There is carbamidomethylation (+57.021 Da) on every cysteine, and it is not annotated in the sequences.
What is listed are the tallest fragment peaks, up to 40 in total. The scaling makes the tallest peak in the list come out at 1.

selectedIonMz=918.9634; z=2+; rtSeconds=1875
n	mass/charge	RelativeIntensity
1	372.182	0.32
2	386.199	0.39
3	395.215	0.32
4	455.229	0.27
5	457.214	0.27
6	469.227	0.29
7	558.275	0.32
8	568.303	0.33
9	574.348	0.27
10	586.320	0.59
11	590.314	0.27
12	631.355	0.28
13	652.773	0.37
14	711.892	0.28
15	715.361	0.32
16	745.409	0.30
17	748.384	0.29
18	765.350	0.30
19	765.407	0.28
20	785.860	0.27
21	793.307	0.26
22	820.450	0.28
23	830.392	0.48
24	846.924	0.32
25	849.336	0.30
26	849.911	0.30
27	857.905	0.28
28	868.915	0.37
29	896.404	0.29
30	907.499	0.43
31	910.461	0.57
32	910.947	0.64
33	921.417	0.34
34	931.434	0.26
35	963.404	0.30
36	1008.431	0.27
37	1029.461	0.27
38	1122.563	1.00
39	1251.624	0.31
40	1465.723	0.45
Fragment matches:
- 372.182: b4
- 386.199: GQVT internal
- 455.229: b5-H2O
- 568.303: b6-H2O
- 574.348: y5
- 586.320: b6
- 715.361: b7
- 830.392: b8
- 846.924: y16²⁺
- 910.461: precursor-NH3²⁺
- 931.434: b9
- 1122.563: y11
- 1251.624: y12
- 1465.723: y14
Candidate: SGQVTLEDTSTSGTVINK - 0.90
Molecular formula: C75H129N21O32 | Precursor mass error: +0.5 ppm | Explained intensity: 42% | Protein: E3 ubiquitin-protein ligase CHFR (CHFR, Q96EP1) | Protein positions: 69-86 | Species: Homo sapiens | Order not fixed by the main ion series: S1-G2, Q3-V4, T5-L6, S10-G13, T14-K18

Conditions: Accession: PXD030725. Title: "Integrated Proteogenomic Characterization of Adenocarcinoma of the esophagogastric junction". In terms of species, the sample is from Homo sapiens. Experimental condition: material: esophagogastric junction tissue. The digesting enzyme was trypsin. Spectra were acquired on autoflex.